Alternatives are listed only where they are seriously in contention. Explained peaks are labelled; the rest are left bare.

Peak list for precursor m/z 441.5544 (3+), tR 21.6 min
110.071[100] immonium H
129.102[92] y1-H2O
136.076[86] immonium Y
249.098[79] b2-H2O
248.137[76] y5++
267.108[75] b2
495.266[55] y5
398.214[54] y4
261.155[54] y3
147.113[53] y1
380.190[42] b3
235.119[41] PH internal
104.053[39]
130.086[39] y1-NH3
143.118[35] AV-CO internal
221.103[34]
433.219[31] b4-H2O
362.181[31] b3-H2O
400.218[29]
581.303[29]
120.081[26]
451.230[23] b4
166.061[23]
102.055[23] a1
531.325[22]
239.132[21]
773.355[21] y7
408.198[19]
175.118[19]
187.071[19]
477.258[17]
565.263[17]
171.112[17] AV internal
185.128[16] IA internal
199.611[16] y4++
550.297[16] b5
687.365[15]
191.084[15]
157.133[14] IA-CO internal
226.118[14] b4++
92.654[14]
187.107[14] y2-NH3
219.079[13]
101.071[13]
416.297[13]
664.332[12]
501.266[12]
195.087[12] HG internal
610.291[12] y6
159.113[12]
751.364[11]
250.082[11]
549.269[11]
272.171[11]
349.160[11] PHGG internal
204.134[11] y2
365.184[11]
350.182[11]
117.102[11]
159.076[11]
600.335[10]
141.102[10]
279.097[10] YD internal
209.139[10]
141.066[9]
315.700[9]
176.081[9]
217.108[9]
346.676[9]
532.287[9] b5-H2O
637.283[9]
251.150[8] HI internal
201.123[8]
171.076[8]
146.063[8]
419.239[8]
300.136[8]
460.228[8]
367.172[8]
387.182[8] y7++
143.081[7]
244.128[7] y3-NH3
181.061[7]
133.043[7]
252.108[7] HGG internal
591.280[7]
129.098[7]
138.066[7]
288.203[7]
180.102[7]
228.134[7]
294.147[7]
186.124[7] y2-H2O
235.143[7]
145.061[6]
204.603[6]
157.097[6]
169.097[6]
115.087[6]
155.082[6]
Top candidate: EHIAVYDPHGGK, 0.99
Formula: C59H87N17O18 | Share of listed intensity explained: 61% | Cleavages seen: 10 of 11 | Protein: Glutamine synthetase (LOC115592361, A0A671YVC0) | Position in protein: 283-294 | Order not fixed by the main ion series: E1-H2

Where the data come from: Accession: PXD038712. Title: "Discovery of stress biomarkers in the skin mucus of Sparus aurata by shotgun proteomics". The sample was sourced from Sparus aurata. Sample conditions: material: skin mucus; treatment: hypoxia. Digestion protease: trypsin. Instrument of acquisition: Q Exactive.